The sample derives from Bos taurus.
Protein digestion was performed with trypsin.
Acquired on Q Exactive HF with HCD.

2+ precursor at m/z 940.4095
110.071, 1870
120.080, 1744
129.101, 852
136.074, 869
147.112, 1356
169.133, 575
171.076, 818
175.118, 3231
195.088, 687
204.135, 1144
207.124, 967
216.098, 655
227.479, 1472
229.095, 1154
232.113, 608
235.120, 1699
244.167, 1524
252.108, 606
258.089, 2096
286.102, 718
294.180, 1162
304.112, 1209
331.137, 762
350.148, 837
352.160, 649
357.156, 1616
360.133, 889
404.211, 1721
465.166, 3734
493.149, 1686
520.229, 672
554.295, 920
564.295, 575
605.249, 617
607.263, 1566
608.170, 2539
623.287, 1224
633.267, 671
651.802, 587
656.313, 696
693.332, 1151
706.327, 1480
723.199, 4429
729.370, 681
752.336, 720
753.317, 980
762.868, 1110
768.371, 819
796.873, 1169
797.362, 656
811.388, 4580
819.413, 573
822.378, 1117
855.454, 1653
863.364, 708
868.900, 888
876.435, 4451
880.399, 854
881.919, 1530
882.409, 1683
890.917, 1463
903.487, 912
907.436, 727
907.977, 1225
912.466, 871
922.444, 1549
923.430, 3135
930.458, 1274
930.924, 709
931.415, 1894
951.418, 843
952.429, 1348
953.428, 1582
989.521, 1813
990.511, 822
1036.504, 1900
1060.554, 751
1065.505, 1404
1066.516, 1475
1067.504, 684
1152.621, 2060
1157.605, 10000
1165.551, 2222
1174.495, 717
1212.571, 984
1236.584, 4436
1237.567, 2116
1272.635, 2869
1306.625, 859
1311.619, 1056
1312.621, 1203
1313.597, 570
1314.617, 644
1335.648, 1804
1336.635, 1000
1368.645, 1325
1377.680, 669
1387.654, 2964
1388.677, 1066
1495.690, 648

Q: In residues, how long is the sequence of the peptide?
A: Residue count: 17.

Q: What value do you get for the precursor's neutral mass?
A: By the relation M = (m/z − 1.00728) × 2, M is 1878.804 Da.

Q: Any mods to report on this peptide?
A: Yes: cyclised carbamidomethylation on C1 and carbamidomethylation on C16.

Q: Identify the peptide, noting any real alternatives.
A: C(+39.99)DPHDDPALGLVSGQC(+57.02)R
Chance of being right: 0.90
Other possibilities: none

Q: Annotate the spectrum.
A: 110.07 (immonium H); 175.12 (y1); 350.15 (int. DPH); 493.15 (b4); 520.23 (y4); 607.26 (y5); 608.17 (b5); 706.33 (y6); 723.20 (b6); 762.87 (y14(2+)); 811.39 (y15(2+)); 819.41 (y7); 868.90 (y16(2+)); 876.44 (y8); 931.42 (precursor-H2O(2+)); 989.52 (y9); 1060.55 (y10); 1157.61 (y11); 1174.50 (b11); 1272.64 (y12); 1387.65 (y13)

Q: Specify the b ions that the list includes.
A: b4, b5, b6 and b11.

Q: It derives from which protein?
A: Laminin subunit beta-2 (LAMB2, E1BDK6), residues 427 to 443.

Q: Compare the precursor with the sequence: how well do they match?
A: Error in ppm: +3.0 (calculated m/z 940.4067).

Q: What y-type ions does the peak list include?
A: y1, y4, y5, y6, y7, y8, y9, y10, y11, y12, y13, y14, y15 and y16.